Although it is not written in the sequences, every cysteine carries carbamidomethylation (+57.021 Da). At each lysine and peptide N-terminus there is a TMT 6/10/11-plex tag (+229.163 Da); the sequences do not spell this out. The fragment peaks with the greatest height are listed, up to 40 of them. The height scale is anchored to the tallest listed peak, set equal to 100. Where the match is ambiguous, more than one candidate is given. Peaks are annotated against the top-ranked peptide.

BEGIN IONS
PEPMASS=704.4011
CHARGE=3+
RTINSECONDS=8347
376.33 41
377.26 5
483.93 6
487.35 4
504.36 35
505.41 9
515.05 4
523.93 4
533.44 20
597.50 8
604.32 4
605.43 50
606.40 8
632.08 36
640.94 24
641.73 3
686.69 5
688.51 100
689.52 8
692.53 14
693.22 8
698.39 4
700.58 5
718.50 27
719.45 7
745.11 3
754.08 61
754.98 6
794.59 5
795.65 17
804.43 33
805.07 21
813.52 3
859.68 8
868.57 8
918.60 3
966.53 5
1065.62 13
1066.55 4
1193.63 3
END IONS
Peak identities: 376.33 [y(1)], 504.36 [y(2)], 605.43 [y(3)], 718.50 [y(4)], 918.60 [y(6)], 523.93 [y(7)²⁺], 794.59 [b(5)], 966.53 [b(7)], 483.93 [b(7)²⁺], 1065.62 [b(8)], 533.44 [b(8)²⁺], 1193.63 [b(9)], 597.50 [b(9)²⁺], 640.94 [b(10)²⁺], 754.08 [b(12)²⁺], 804.43 [b(13)²⁺], 868.57 [b(14)²⁺], 487.35 [y(2)-NH3], 700.58 [y(4)-H2O], 813.52 [y(5)-H2O], 515.05 [y(7)-H2O²⁺], 632.08 [b(10)-H2O²⁺], 688.51 [b(11)-H2O²⁺], 745.11 [b(12)-H2O²⁺], 795.65 [b(13)-H2O²⁺], 859.68 [b(14)-H2O²⁺], 377.26 [y(1) M+1], 505.41 [y(2) M+1], 606.40 [y(3) M+1], 719.45 [y(4) M+1], 1066.55 [b(8) M+1]
Suggested sequence: AFFAQDGVQSLLTQK
Conf.: 0.99
Theoretical neutral mass: 2110.1828 Da; Precursor error: -0.6 ppm; Bonds covered: 9 of 14; Protein: Transient receptor potential cation channel subfamily M member 4 (TRPM4, Q8TD43); Residues whose order the peaks leave open: A1-Q5, D6-G7

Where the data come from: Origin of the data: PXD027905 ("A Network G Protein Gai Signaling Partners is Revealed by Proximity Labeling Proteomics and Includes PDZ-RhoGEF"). The sample was obtained from Homo sapiens. Digestion: trypsin. Fragmentation: CID; instrument: Orbitrap Fusion. The fragment scans are low resolution (about ±0.5 m/z).